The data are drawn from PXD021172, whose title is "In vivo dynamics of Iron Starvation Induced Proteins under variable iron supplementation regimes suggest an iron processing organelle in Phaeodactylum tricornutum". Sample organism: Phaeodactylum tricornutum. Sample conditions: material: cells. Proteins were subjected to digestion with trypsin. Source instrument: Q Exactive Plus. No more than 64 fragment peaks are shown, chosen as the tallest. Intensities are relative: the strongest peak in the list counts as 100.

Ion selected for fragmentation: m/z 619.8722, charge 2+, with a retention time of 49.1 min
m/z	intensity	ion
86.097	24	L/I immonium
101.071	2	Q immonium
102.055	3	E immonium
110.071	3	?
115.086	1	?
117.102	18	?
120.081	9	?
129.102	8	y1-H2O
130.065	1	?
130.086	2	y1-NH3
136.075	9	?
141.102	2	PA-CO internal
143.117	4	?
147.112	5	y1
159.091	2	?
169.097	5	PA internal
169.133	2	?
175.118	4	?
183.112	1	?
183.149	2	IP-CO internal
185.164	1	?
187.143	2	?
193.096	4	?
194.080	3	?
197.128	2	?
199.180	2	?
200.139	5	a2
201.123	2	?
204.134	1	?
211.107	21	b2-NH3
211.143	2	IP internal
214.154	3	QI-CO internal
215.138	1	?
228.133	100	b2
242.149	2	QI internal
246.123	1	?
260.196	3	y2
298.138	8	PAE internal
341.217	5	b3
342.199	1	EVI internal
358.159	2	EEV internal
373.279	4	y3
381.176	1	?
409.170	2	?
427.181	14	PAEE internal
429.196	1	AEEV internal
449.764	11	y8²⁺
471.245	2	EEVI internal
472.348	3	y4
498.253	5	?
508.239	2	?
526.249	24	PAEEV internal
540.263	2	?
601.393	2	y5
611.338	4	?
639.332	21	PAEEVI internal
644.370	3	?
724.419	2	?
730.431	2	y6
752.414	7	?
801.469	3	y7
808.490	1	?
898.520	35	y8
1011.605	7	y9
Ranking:
1. VQIPAEEVIIK | 99%
Chemical formula: C57H99N13O17 | Precursor error: +1.3 ppm | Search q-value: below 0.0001 | Protein: Cyclic nucleotide-binding domain-containing protein (PTTT1_LOCUS46692, A0A8J9SDY8) | Taxon: Phaeodactylum tricornutum | Observed mass: 1237.730 Da | Order not shown by the fragments: V1-Q2